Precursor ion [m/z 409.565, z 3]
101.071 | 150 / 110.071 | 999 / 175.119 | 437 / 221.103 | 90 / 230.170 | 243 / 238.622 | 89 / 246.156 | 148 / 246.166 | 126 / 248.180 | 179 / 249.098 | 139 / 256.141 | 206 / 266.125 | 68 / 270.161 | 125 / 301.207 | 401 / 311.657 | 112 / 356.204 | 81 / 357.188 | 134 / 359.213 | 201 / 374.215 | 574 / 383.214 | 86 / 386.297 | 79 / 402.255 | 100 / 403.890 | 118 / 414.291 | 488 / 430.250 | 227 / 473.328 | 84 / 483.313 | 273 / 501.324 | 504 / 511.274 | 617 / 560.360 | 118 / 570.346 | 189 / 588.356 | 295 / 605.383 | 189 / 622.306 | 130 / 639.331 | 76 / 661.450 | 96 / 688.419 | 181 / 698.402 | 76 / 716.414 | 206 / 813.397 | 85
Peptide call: (tmt)-ALSSQHQAR
Conf.: 99%
Modified residues: a TMT 6/10/11-plex tag on the N-terminus | Formula: C48[13C]4H88N17[15N]O16 | Intensity explained: 81% | Species: Felis catus | Order taken from the database: none
Labelled peaks: Q immonium at 101.07 | H immonium at 110.07 | y1 at 175.12 | intact tag at 230.17 | y2 at 246.16 | y4++ at 256.14 | internal-QH at 266.13 | b1 at 301.21 | y5-NH3++ at 311.66 | y3-H2O at 356.20 | y3-NH3 at 357.19 | y3 at 374.22 | a2 at 386.30 | precursor-NH3+++ at 403.89 | b2 at 414.29 | a3 at 473.33 | b3-H2O at 483.31 | b3 at 501.32 | y4 at 511.27 | a4 at 560.36 | b4-H2O at 570.35 | b4 at 588.36 | y5-NH3 at 622.31 | y5 at 639.33 | a5 at 688.42 | b5-H2O at 698.40 | b5 at 716.41 | y7 at 813.40

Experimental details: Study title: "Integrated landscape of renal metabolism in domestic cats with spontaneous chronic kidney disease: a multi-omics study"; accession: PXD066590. The analysed material came from Felis catus. Conditions of this sample: material: kidney medulla. Digestion was done with trypsin. The measurements were made on Orbitrap Fusion Lumos.